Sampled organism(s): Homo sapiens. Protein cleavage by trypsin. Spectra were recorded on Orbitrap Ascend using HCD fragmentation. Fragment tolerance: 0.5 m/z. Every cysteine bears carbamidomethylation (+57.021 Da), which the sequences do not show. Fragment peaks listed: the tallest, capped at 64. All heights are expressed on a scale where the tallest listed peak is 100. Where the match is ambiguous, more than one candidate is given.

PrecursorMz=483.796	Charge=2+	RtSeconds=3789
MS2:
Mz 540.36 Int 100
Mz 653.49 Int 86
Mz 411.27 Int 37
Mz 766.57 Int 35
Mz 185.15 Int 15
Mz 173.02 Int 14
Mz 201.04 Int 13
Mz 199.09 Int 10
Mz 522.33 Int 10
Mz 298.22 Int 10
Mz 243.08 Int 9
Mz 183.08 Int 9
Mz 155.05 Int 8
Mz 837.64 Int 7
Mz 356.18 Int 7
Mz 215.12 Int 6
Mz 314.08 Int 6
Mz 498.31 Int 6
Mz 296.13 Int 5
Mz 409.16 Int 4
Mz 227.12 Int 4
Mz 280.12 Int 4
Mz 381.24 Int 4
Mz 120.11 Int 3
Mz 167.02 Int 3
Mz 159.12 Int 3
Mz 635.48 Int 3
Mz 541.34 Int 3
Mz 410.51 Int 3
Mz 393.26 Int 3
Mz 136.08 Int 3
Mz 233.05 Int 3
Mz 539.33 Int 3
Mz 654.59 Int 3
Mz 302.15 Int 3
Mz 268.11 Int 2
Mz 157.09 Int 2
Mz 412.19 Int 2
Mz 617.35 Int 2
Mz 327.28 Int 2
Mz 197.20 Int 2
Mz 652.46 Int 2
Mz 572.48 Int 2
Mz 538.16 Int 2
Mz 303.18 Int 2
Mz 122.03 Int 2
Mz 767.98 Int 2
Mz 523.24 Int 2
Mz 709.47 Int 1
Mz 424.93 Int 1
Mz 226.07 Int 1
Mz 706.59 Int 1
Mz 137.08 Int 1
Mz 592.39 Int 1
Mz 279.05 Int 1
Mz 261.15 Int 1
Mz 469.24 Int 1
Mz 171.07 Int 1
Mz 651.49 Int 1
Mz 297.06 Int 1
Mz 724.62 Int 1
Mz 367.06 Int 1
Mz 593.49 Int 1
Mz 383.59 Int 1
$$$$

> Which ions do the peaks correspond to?
- 540.36: y4
- 653.49: y5
- 327.28: y5 2+
- 157.09: a2
- 185.15: y1 or b2
- 522.33: b5-H2O or y4-H2O
- 541.34: y4 13C
- 654.59: y5 13C

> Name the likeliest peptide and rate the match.
LAELLLER(+10.01)
Est. probability: 90%